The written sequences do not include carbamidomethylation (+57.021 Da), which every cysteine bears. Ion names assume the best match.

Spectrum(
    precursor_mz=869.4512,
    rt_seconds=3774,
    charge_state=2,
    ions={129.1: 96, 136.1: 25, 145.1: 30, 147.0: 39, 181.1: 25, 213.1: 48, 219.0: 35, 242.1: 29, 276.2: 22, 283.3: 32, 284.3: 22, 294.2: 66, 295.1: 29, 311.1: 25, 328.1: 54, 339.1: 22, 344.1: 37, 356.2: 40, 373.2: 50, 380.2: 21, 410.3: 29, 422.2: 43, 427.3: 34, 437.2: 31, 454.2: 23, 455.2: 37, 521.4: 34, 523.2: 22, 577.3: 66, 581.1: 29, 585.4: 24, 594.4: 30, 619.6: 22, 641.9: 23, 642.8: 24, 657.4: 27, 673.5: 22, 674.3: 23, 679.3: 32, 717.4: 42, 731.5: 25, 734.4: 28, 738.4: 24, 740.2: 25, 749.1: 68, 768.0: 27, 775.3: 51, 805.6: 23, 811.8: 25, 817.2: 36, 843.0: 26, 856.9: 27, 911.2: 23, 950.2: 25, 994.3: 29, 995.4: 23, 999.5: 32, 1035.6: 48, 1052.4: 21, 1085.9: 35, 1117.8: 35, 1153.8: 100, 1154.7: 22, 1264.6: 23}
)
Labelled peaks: 657.4: y6 | 999.5: y9 | 1153.8: y11 | 577.3: y11^2 | 642.8: y12^2 | 749.1: y14^2 | 805.6: y15^2 | 242.1: b2 | 339.1: b3 | 454.2: b4 | 585.4: b5 | 437.2: b4-17 | 311.1: a3 | 1264.6: a12 | 1154.7: y11+i
Assignment: KLPDMPGQVDNPLTGR, 0.90
Molecular formula: C74H124N22O24S
Monoisotopic mass: 1736.8880 Da
Precursor error: -0.1 ppm
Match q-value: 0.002
Source protein: WSC domain-containing protein (FOXG_13095, A0A0J9WSF2)
Protein positions: 601-616
Taxon: Fusarium oxysporum

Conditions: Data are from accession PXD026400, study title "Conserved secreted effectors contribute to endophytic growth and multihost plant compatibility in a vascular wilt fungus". The sample is from Fusarium oxysporum f. sp. lycopersici 4287. Recorded for this sample: strain: 4287; extract: secreted proteins, 3 kDa cutoff concentrate, in-gel trypsin digest. Digestion enzyme: trypsin. What were the spectra measured on? LTQ Orbitrap Elite. Low-resolution MS/MS; allow 0.5 m/z on fragment masses.